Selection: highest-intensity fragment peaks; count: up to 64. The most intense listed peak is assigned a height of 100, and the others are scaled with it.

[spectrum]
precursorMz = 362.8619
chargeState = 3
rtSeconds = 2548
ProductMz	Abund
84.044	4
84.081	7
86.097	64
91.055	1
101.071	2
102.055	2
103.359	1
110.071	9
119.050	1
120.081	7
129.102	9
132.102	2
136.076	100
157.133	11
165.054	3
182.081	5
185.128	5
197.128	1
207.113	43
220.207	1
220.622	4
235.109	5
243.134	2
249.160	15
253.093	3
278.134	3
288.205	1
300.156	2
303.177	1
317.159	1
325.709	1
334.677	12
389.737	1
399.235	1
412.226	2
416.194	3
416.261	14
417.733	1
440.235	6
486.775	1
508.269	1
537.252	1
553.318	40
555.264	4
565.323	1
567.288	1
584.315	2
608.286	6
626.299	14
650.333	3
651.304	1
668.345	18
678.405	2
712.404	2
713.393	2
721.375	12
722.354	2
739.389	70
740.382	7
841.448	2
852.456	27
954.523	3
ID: AYLADHQRI, probability 0.99
Mods: none | Molecular formula: C48H75N15O14 | Calculated monoisotopic mass: 1085.5618 Da | Precursor mass error: +1.9 ppm | Intensity explained: 78% | Bond coverage: 8 of 8 | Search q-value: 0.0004 | Residues whose order the peaks leave open: none
Identified fragments:
- Q-NH3 immonium, 84.044
- L/I immonium, 86.097
- Q immonium, 101.071
- H immonium, 110.071
- y1, 132.102
- Y immonium, 136.076
- internal-LA-CO, 157.133
- internal-LA, 185.128
- a2, 207.113
- b2, 235.109
- internal-DH, 253.093
- y2, 288.205
- internal-LAD, 300.156
- y5^2+, 334.677
- y3-NH3, 399.235
- y3, 416.261
- y7-H2O^2+, 417.733
- y8^2+, 508.269
- internal-DHQR, 537.252
- y4, 553.318
- y5-H2O, 650.333
- y5, 668.345
- y6-H2O, 721.375
- y6-NH3, 722.354
- y6, 739.389
- y7, 852.456

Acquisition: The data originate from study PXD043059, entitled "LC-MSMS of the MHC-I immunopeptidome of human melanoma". This sample is of Homo sapiens origin. Recorded for this sample: extract: MHC class I immunoprecipitated peptides. No protease was added before measurement. Mass spectrometer used: orbitrap.